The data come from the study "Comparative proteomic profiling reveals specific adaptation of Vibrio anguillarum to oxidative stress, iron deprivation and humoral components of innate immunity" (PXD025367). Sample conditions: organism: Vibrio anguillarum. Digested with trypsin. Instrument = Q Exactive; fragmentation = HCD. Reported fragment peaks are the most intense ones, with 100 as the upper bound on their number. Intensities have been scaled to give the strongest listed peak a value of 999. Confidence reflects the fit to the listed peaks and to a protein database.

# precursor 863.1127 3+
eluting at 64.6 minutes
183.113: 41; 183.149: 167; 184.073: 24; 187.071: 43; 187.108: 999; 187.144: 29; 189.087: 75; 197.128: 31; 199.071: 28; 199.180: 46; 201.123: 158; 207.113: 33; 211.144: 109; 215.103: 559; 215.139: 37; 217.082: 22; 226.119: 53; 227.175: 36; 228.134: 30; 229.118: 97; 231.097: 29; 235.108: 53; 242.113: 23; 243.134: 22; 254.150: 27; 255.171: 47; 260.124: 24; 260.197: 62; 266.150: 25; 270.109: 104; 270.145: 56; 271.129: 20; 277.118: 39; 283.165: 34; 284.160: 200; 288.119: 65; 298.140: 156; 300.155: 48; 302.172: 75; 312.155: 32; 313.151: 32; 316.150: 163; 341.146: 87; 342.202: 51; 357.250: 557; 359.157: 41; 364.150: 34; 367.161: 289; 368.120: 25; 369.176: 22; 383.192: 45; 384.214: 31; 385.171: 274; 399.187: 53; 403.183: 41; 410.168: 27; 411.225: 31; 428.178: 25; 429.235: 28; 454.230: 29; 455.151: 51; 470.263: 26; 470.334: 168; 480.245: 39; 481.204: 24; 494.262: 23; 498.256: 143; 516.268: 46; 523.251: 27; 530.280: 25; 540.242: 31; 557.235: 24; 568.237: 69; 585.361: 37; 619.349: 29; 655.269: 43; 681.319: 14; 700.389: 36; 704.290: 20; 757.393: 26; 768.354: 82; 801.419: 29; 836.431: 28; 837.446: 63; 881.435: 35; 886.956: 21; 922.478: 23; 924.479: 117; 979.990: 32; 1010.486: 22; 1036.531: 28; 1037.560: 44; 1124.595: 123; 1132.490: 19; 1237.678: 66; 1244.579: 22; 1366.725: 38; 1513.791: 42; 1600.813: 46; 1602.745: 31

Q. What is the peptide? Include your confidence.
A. DVTSLLDATASFELSLSHDDIPIK (99%)

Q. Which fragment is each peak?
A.
260.197 y2
357.250 y3
470.334 y4
585.361 y5
700.389 y6
837.446 y7
924.479 y8
1037.560 y9
1124.595 y10
1237.678 y11
619.349 y11++
1366.725 y12
1513.791 y13
757.393 y13++
1600.813 y14
836.431 y15++
886.956 y16++
922.478 y17++
979.990 y18++
1036.531 y19++
215.103 b2
316.150 b3
403.183 b4
516.268 b5
454.230 y8-NH3++
298.140 b3-H2O
385.171 b4-H2O
498.256 b5-H2O
187.108 a2
183.113 int(VT-H2O)
183.149 int(IP-CO)
187.071 int(DA)
189.087 int(TS)
199.180 int(LL-CO)
201.123 int(VT)
207.113 int(SF-CO)
211.144 int(IP)
215.139 int(EL-CO)
227.175 int(LL)
229.118 int(LD)
235.108 int(SF)
242.113 int(TAS-H2O)
243.134 int(EL)
260.124 int(TAS)
270.109 int(DAT-H2O)
277.118 int(FE)
284.160 int(TSL-H2O)
288.119 int(DAT)
300.155 int(LDA)
302.172 int(TSL)
342.202 int(LLD)
359.157 int(DATA)
364.150 int(SFE)
368.120 int(HDD)
429.235 int(SLLD)
455.151 int(SHDD)
481.204 int(HDDI)

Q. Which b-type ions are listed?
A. b2, b3, b4 and b5.

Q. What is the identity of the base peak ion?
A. The peak at m/z 187.108 belongs to a2, i.e. the first 2 residues (DV), charge 1+, minus CO.